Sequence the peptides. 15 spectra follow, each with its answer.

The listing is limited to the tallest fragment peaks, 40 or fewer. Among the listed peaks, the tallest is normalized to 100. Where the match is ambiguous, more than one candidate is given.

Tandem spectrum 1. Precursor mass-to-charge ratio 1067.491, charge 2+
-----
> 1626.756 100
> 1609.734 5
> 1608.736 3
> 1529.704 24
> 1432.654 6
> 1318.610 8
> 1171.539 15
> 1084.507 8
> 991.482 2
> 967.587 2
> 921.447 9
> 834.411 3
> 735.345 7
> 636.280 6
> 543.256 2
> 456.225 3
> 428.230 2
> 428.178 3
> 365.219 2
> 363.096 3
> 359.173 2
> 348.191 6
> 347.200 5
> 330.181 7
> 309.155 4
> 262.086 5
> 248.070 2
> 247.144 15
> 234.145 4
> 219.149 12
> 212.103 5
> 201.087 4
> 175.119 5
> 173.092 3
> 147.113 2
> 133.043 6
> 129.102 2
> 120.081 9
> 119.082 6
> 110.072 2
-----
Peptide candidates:
1) FVTC(+57.02)PPNFSYSVVC(+57.02)EATR (99%)
Calculated monoisotopic mass: 2132.9659 Da
Neutral mass: 2132.967 Da
Fragment ions:
imm. F: 120.081
imm. C(cam): 133.043
internal-AT: 173.092
y1: 175.119
internal-EA: 201.087
internal-PN: 212.103
a2: 219.149
b2: 247.144
internal-TC(+57.02): 262.086
internal-PPN: 309.155
b3-H2O: 330.181
y3: 347.200
b3: 348.191
internal-PNF: 359.173
internal-PPNF: 456.225
internal-PPNFS: 543.256
y5: 636.280
y6: 735.345
y7: 834.411
y8: 921.447
y9: 1084.507
y10: 1171.539
y11: 1318.610
y12: 1432.654
y13: 1529.704
y14-H2O: 1608.736
y14-NH3: 1609.734
y14: 1626.756

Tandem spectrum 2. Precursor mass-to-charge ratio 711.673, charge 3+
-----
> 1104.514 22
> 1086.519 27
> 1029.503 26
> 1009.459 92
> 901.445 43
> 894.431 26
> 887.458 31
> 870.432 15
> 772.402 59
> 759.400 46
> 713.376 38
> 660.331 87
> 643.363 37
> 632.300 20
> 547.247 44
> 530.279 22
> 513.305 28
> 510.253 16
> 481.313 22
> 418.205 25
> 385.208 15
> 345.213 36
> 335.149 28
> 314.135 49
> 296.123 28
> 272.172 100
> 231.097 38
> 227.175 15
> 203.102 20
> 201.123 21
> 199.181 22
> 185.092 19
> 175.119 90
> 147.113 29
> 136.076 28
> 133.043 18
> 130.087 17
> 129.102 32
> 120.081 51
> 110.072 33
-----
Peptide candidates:
1) RLEMLEEQGC(+57.02)QVIENER (99%)
Calculated monoisotopic mass: 2131.9990 Da
Neutral mass: 2131.997 Da
Fragment ions:
imm. C(cam): 133.043
y1: 175.119
y3: 418.205
b4: 530.279
y4: 547.247
b5: 643.363
y5: 660.331
y6: 759.400
b6: 772.402
y7-NH3: 870.432
y7: 887.458
b7: 901.445
b8: 1029.503
b9: 1086.519
y9: 1104.514

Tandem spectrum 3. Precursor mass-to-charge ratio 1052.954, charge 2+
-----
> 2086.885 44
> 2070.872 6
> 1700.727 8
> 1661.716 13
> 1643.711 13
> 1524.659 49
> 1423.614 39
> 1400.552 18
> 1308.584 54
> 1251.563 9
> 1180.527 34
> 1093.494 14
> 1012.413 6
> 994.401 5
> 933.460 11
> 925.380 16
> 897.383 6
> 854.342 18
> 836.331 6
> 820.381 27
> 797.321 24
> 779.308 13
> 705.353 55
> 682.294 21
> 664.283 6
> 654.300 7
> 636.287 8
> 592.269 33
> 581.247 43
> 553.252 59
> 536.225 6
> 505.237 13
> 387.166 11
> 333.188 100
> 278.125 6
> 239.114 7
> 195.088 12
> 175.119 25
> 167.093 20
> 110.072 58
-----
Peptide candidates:
1) (-17.03)-QFQGHTDGASC(+57.02)IDISGDGTR (99%)
Calculated monoisotopic mass: 2103.8916 Da
Neutral mass: 2103.893 Da
Fragment ions:
imm. H: 110.072
internal-GH-CO: 167.093
y1: 175.119
internal-GH: 195.088
internal-HT: 239.114
y3: 333.188
b3: 387.166
y5: 505.237
a5: 553.252
b5: 581.247
y6: 592.269
a6: 654.300
b6-H2O: 664.283
b6: 682.294
y7: 705.353
b7-H2O: 779.308
b7: 797.321
y8: 820.381
b8-H2O: 836.331
b8: 854.342
a9: 897.383
b9: 925.380
y9: 933.460
b10-H2O: 994.401
b10: 1012.413
y10: 1093.494
y11: 1180.527
y12: 1251.563
y13: 1308.584
b13: 1400.552
y14: 1423.614
y15: 1524.659
y16-H2O: 1643.711
y16: 1661.716
y17-H2O: 1700.727

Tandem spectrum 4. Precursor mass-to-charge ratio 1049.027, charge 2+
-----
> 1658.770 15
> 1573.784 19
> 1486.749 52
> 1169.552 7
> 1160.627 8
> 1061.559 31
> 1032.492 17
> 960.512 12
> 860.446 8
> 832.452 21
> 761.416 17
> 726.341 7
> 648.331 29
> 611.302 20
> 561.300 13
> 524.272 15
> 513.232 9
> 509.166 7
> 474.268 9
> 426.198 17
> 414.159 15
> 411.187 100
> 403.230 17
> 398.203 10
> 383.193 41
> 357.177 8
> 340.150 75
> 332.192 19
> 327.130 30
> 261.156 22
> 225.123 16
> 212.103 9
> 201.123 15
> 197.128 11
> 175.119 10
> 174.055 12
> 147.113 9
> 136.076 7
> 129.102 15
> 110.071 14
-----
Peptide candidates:
1) (-17.03)-QIDALSPNDVTQALSSAAANK (99%)
Calculated monoisotopic mass: 2096.0386 Da
Organism: Spodoptera frugiperda
Neutral mass: 2096.039 Da
Fragment ions:
y1-H2O: 129.102
y1: 147.113
a2: 197.128
internal-LS: 201.123
internal-PN: 212.103
b2: 225.123
y2: 261.156
internal-PND: 327.130
y3: 332.192
b3: 340.150
a4: 383.193
y4: 403.230
b4: 411.187
internal-SPND: 414.159
internal-PNDV: 426.198
y5: 474.268
b5: 524.272
y6: 561.300
b6: 611.302
y7: 648.331
y8: 761.416
y9: 832.452
y10: 960.512
y11: 1061.559
y12: 1160.627
y15: 1486.749
y16: 1573.784

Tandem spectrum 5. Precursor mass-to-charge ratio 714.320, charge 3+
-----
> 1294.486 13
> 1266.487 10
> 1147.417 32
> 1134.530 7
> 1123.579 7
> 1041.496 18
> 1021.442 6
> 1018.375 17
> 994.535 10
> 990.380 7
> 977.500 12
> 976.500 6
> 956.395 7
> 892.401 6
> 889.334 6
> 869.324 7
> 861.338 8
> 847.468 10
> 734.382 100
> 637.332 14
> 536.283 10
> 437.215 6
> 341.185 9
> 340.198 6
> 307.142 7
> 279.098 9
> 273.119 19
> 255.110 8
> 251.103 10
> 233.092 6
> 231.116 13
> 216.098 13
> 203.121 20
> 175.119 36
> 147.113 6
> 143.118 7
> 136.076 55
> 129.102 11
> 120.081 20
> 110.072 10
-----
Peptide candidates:
1) YDDKDDHEEFLPTVFDR (99%)
Calculated monoisotopic mass: 2139.9385 Da
Neutral mass: 2139.938 Da
Fragment ions:
imm. H: 110.072
imm. F: 120.081
imm. Y: 136.076
y1: 175.119
a2: 251.103
y2-NH3: 273.119
b2: 279.098
y3: 437.215
y4: 536.283
y5: 637.332
y6: 734.382
y7: 847.468
a7: 861.338
b7: 889.334
a8: 990.380
y8: 994.535
b8: 1018.375
y9: 1123.579
b9: 1147.417
a10: 1266.487
b10: 1294.486

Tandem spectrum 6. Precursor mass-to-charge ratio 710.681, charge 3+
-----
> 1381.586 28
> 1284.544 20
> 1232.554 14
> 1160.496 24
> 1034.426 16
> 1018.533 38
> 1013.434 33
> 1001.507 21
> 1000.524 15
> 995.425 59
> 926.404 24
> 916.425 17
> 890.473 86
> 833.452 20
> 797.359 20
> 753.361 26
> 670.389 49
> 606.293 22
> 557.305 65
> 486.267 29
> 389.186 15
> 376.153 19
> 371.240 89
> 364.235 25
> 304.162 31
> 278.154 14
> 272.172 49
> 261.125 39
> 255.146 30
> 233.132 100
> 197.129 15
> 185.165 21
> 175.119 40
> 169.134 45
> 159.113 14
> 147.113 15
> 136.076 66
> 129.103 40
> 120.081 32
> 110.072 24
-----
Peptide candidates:
1) IIHSEGC(+57.02)ESVQGYLADVPR (99%)
Calculated monoisotopic mass: 2129.0212 Da
Organism: Spodoptera frugiperda
Neutral mass: 2129.021 Da
Fragment ions:
imm. H: 110.072
imm. Y: 136.076
internal-VP-CO: 169.134
y1: 175.119
internal-VP: 197.129
y2-NH3: 255.146
y2: 272.172
b3: 364.235
y3: 371.240
y4: 486.267
y5: 557.305
y6: 670.389
b7: 797.359
y7: 833.452
y8: 890.473
b8: 926.404
b9-H2O: 995.425
y9-H2O: 1000.524
y9-NH3: 1001.507
b9: 1013.434
y9: 1018.533

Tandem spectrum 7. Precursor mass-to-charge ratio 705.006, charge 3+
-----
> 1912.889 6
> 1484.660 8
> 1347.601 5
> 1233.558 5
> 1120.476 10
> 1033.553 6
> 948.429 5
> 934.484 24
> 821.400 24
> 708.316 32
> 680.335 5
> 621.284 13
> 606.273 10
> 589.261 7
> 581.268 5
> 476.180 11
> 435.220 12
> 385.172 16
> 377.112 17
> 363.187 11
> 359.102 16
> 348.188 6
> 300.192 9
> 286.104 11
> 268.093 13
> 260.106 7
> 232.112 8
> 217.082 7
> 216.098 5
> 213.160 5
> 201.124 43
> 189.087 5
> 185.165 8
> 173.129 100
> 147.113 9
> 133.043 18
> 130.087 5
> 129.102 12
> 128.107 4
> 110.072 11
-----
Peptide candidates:
1) TVVLSEHNLGDENVNESEK (99%)
Calculated monoisotopic mass: 2111.9971 Da
Organism: Spodoptera frugiperda
Neutral mass: 2111.996 Da
Fragment ions:
imm. H: 110.072
y1-H2O: 129.102
y1-NH3: 130.087
y1: 147.113
a2: 173.129
internal-VL-CO: 185.165
internal-SE-CO: 189.087
b2: 201.124
internal-VL: 213.160
internal-SE: 217.082
b3: 300.192
y3: 363.187
y5: 606.273
y8: 948.429
y10: 1120.476
y11: 1233.558
y12: 1347.601
y13: 1484.660
y17: 1912.889

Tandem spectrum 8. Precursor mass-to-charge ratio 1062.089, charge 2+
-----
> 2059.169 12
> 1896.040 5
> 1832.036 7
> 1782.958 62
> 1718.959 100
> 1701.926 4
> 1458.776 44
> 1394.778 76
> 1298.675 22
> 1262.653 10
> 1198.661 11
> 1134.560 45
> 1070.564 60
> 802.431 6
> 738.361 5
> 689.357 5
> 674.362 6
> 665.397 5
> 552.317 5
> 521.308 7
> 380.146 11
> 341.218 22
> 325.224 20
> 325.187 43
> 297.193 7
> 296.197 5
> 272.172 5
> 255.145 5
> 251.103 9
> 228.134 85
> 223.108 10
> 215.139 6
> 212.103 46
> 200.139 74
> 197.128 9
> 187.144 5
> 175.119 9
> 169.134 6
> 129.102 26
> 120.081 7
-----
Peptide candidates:
1) NIIPNLPVKPGLEGYVM(+15.99)PR (99%)
Calculated monoisotopic mass: 2122.1609 Da
Neutral mass: 2122.163 Da
Fragment ions:
internal-PV-CO: 169.134
y1: 175.119
internal-PV: 197.128
a2: 200.139
internal-PN: 212.103
b2: 228.134
y2-NH3: 255.145
y2: 272.172
internal-IPN: 325.187
internal-PVK: 325.224
b3: 341.218
internal-PNLPV: 521.308
b5: 552.317
b6: 665.397
y6-CH4SO: 674.362
y6: 738.361
y10-CH4SO: 1070.564
y10: 1134.560
y11-CH4SO: 1198.661
y11: 1262.653
y13-CH4SO: 1394.778
y13: 1458.776
y16-CH4SO: 1718.959
y16: 1782.958
y17-CH4SO: 1832.036
y17: 1896.040

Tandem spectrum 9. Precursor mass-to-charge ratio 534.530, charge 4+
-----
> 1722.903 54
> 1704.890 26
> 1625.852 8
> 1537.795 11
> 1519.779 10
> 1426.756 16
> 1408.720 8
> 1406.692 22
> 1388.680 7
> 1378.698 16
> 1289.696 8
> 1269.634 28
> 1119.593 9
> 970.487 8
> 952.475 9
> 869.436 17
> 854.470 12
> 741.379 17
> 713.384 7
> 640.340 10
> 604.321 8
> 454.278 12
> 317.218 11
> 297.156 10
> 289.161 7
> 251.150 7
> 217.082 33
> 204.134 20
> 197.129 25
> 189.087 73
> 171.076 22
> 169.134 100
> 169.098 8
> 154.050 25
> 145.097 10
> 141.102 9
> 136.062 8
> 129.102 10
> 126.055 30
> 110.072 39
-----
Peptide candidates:
1) SEPVPAQHGLHQTLADHIGK (99%)
Calculated monoisotopic mass: 2134.0919 Da
Neutral mass: 2134.091 Da
Fragment ions:
imm. H: 110.072
y1-H2O: 129.102
internal-PA-CO: 141.102
internal-PA: 169.098
internal-PV-CO: 169.134
a2: 189.087
internal-PV: 197.129
y2: 204.134
b2: 217.082
internal-LH: 251.150
internal-PAQ: 297.156
y3: 317.218
y4: 454.278
internal-PAQHGL: 604.321
y6: 640.340
y8: 854.470
y10: 1119.593
y12: 1289.696
y13: 1426.756
y14-NH3: 1537.795
y15: 1625.852
y16-H2O: 1704.890
y16: 1722.903

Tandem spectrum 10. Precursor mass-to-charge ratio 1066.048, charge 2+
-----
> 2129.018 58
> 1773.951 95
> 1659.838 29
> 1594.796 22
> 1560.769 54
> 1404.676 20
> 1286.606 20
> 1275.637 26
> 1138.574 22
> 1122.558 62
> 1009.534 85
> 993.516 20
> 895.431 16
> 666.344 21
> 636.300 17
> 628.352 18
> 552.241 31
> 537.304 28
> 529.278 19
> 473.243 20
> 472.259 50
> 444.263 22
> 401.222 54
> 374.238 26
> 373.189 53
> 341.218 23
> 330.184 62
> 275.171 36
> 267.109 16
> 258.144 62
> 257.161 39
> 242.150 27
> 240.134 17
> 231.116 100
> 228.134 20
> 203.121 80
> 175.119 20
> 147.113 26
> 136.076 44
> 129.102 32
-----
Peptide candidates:
1) MVVAAVGVEHEPFVEYVQK (99%)
Calculated monoisotopic mass: 2130.0820 Da
Neutral mass: 2130.081 Da
Fragment ions:
y1-H2O: 129.102
imm. Y: 136.076
y1: 147.113
a2: 203.121
internal-VQ: 228.134
b2: 231.116
internal-VAA: 242.150
y2-H2O: 257.161
y2-NH3: 258.144
internal-EH: 267.109
y2: 275.171
b3: 330.184
internal-VVAA: 341.218
y3: 374.238
b4: 401.222
a5: 444.263
b5: 472.259
internal-EPFV: 473.243
y4: 537.304
b7: 628.352
internal-PFVEY: 636.300
y5: 666.344
b10: 993.516
y8: 1009.534
b11: 1122.558
y9: 1138.574
y10: 1275.637
y11: 1404.676
y13: 1560.769
b15: 1594.796
y14: 1659.838

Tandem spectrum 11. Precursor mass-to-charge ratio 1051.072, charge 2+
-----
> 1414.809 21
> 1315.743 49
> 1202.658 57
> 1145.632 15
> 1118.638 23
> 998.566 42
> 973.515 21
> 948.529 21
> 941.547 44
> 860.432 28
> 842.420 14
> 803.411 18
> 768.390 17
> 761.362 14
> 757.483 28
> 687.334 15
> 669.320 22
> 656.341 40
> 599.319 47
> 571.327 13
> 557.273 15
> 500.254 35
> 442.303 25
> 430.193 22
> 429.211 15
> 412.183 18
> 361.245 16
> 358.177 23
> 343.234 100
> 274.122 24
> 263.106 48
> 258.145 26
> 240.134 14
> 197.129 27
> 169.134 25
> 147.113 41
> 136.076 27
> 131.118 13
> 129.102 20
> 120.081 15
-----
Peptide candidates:
1) GSLGDSGLVLGFGPPYAAVPVK (99%)
Calculated monoisotopic mass: 2100.1255 Da
Neutral mass: 2100.129 Da
Fragment ions:
imm. F: 120.081
y1-H2O: 129.102
imm. Y: 136.076
y1: 147.113
internal-VP-CO: 169.134
internal-VP: 197.129
b3-H2O: 240.134
b3: 258.145
y3: 343.234
internal-PPY: 358.177
b5-H2O: 412.183
internal-PPYA: 429.211
b5: 430.193
y4: 442.303
internal-PPYAA: 500.254
internal-PPYAAV: 599.319
b8-H2O: 669.320
b8: 687.334
b9-H2O: 768.390
y9: 941.547
y10: 998.566
y11: 1145.632
y12: 1202.658
y13: 1315.743
y14: 1414.809

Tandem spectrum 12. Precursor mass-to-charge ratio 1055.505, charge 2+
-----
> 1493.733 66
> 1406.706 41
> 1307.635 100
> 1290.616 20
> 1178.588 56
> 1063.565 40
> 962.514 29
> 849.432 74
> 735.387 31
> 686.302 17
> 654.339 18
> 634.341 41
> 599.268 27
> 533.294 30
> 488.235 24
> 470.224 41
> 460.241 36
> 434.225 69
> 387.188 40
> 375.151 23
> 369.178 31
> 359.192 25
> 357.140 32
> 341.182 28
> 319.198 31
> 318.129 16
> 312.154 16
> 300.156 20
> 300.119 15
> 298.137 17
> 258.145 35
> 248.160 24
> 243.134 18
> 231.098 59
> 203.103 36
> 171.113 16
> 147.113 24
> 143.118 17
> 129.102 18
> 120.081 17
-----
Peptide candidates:
1) TESGLESVEDTINTTVDATK (99%)
Calculated monoisotopic mass: 2108.9961 Da
Organism: Spodoptera frugiperda
Neutral mass: 2108.995 Da
Fragment ions:
y1-H2O: 129.102
internal-GL-CO: 143.118
y1: 147.113
internal-GL: 171.113
a2: 203.103
b2: 231.098
internal-LE: 243.134
y2: 248.160
internal-SGL: 258.145
b3-H2O: 300.119
internal-GLE: 300.156
b3: 318.129
y3: 319.198
b4-H2O: 357.140
b4: 375.151
internal-ESGL: 387.188
y4: 434.225
a5: 460.241
b5-H2O: 470.224
b5: 488.235
y5: 533.294
b6-H2O: 599.268
y6: 634.341
b7-H2O: 686.302
y7: 735.387
y8: 849.432
y9: 962.514
y10: 1063.565
y11: 1178.588
y12-NH3: 1290.616
y12: 1307.635
y13: 1406.706
y14: 1493.733

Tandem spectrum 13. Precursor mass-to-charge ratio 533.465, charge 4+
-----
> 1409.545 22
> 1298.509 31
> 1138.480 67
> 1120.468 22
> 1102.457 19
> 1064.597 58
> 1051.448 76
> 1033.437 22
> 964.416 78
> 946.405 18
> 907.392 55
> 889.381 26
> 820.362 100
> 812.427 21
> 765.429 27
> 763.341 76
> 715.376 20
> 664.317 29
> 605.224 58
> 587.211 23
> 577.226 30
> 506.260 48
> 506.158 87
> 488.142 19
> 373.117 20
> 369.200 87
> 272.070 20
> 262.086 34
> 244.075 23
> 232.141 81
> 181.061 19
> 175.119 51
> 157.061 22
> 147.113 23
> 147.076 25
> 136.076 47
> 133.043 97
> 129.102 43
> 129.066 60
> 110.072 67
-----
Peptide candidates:
1) C(+57.02)TEDVVEC(+57.02)SSGSGPC(+57.02)HHGR (99%)
Calculated monoisotopic mass: 2129.8313 Da
Neutral mass: 2129.831 Da
Fragment ions:
imm. H: 110.072
a1: 133.043
y1: 175.119
y2: 232.141
b2-H2O: 244.075
b2: 262.086
y3: 369.200
b3-H2O: 373.117
b4-H2O: 488.142
b4: 506.158
y4: 506.260
a5: 577.226
b5-H2O: 587.211
b5: 605.224
y6: 763.341
y7: 820.362
y8-H2O: 889.381
y8: 907.392
y9-H2O: 946.405
y9: 964.416
y10-H2O: 1033.437
y10: 1051.448
y11-H2O: 1120.468
y11: 1138.480
y12: 1298.509
y13-H2O: 1409.545

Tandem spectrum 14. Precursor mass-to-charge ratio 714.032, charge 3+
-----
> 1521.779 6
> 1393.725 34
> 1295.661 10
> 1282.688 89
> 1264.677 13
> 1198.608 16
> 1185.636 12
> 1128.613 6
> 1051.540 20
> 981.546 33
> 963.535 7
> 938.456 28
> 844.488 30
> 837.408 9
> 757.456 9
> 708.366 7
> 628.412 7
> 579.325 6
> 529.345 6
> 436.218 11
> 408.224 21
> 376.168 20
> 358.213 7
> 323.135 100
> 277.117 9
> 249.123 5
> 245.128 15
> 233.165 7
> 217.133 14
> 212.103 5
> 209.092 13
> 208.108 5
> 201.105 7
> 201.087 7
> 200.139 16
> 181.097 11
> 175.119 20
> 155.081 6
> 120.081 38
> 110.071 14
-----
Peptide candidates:
1) EPNLFEQPGFHSEVLQIR (99%)
Calculated monoisotopic mass: 2139.0749 Da
Organism: Spodoptera frugiperda
Neutral mass: 2139.074 Da
Fragment ions:
imm. H: 110.071
imm. F: 120.081
internal-PG: 155.081
y1: 175.119
b2-H2O: 209.092
internal-PN: 212.103
internal-FE-CO: 249.123
internal-FE: 277.117
b3-H2O: 323.135
b4-H2O: 436.218
y4: 529.345
y5: 628.412
y6: 757.456
y7: 844.488
y8-H2O: 963.535
y8: 981.546
y9: 1128.613
y10: 1185.636
y11-H2O: 1264.677
y11: 1282.688
y12-NH3: 1393.725
y13-H2O: 1521.779

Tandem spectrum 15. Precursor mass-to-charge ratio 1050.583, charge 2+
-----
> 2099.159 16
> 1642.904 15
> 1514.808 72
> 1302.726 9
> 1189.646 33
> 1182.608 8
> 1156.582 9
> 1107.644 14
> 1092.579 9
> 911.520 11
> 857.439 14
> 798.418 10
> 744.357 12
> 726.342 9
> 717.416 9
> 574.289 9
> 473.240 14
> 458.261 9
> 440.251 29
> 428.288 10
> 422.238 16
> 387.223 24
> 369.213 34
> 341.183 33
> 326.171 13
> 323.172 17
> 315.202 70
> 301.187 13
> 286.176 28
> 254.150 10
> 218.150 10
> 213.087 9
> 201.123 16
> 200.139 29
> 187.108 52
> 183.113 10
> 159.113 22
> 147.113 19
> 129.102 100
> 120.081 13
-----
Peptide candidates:
1) SVVTAKPDIPVFETSTLPAK (99%)
Calculated monoisotopic mass: 2099.1514 Da
Neutral mass: 2099.151 Da
Fragment ions:
imm. F: 120.081
y1-H2O: 129.102
y1: 147.113
a2: 159.113
b2: 187.108
y2-H2O: 200.139
y2-NH3: 201.123
internal-PD: 213.087
y2: 218.150
b3: 286.176
internal-TAK: 301.187
y3: 315.202
internal-PDI: 326.171
internal-KPD: 341.183
b4-H2O: 369.213
b4: 387.223
y4: 428.288
b5-H2O: 440.251
b5: 458.261
internal-PVFE: 473.240
internal-PVFET: 574.289
y7: 717.416
b9: 911.520
b11: 1107.644
y11: 1189.646
y12: 1302.726
y14: 1514.808
y15: 1642.904

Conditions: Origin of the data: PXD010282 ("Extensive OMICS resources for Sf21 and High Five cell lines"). The study covers Spodoptera frugiperda and Trichoplusia ni. Digested with trypsin. These are deconvoluted peaks, so an ion of higher charge, the precursor included, can appear at its 1+ m/z.